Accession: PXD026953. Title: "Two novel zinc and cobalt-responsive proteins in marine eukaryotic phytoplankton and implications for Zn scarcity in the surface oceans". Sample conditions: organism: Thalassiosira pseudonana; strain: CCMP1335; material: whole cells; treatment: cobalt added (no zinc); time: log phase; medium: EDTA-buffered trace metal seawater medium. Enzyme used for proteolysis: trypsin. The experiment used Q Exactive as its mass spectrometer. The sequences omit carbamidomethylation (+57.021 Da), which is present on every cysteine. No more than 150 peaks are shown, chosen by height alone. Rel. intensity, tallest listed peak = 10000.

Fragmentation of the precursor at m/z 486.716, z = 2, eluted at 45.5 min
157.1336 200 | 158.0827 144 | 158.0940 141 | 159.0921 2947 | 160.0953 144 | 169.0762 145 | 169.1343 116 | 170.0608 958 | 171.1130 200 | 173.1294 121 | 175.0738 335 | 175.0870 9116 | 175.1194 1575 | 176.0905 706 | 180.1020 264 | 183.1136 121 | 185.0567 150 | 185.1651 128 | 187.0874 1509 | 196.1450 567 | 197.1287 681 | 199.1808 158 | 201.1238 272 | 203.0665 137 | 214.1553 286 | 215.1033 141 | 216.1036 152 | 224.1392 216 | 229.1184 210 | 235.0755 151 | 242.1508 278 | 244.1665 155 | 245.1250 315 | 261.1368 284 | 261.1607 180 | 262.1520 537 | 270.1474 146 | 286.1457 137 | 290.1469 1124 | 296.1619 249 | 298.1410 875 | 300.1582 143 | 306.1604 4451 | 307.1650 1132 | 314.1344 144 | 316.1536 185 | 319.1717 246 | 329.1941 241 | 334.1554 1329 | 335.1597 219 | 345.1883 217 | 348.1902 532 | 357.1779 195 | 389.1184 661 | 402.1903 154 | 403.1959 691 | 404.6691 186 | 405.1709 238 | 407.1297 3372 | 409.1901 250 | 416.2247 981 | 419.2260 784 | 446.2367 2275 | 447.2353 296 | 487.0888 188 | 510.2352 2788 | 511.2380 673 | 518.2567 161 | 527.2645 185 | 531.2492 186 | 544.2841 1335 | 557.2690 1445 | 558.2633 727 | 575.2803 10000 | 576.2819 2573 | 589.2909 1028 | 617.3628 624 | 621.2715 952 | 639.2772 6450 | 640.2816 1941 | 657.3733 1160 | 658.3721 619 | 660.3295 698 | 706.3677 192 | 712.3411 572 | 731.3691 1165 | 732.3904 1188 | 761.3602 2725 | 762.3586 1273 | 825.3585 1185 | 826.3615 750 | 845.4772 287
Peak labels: y1 at 175.12, y2 at 262.15, y3 at 409.19, y4 at 510.24, y5 at 639.28, y6 at 825.36, b2 at 334.16, y1-NH3 at 158.09, y2-NH3 at 245.13, y3-CH4SO at 345.19, y4-CH4SO at 446.24, y5-CH4SO at 575.28, y5-H2O at 621.27, y6-CH4SO at 761.36, y6-NH3++ at 404.67, a2 at 306.16, imm. W at 159.09, imm. W M+1 at 160.10, a2 M+1 at 307.17, b2 M+1 at 335.16, y4 M+1 at 511.24, y5-CH4SO M+1 at 576.28, y5 M+1 at 640.28, y6-CH4SO M+1 at 762.36, y6 M+1 at 826.36
Peptide: FWETM[+15.9949]SR (confidence 0.99)
Mods: oxidation on M5; Monoisotopic mass: 971.4171 Da; Cleavages seen: 6 of 6; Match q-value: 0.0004; From protein: Tubulin beta chain (TUB3, B8BRR6); Protein positions: 20-26; Neutral mass: 971.417 Da; Residues the ladder does not order: none